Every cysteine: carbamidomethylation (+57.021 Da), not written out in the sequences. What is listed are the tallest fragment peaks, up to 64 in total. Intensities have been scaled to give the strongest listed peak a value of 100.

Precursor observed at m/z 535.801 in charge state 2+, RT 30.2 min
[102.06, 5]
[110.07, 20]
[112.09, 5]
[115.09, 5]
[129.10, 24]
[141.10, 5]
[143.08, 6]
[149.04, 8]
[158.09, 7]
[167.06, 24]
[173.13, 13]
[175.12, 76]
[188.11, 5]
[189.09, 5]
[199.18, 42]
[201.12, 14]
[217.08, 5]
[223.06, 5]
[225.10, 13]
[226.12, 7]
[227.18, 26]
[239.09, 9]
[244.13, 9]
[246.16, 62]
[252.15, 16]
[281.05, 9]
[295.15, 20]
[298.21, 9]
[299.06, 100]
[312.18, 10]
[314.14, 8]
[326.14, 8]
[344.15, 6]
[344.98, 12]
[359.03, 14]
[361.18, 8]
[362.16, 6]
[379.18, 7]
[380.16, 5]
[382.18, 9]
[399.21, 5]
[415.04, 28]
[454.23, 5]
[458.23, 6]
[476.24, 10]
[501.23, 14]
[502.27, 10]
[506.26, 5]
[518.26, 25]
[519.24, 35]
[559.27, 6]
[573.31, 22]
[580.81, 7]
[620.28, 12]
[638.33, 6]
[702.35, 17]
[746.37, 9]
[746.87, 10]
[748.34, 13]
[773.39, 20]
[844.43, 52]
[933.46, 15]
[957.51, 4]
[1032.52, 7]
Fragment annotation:
imm(E)	102.06
imm(R-NH3)	112.09
y1-NH3	158.09
y1	175.12
a2	199.18
b2	227.18
b3	298.21
y4	502.27
y5	573.31
y6	702.35
y7	773.39
y8	844.43
y9	957.51
Hits:
* LLAAEAAQQR 0.99
PTMs: none
Molecular formula: C45H79N15O15
Calculated monoisotopic mass: 1069.5880 Da
Share of listed intensity explained: 30%
Cleavages seen: 7 of 9

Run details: The protein sample was treated with trypsin for digestion. The instrument in this experiment was Q Exactive HF; ions were fragmented by HCD.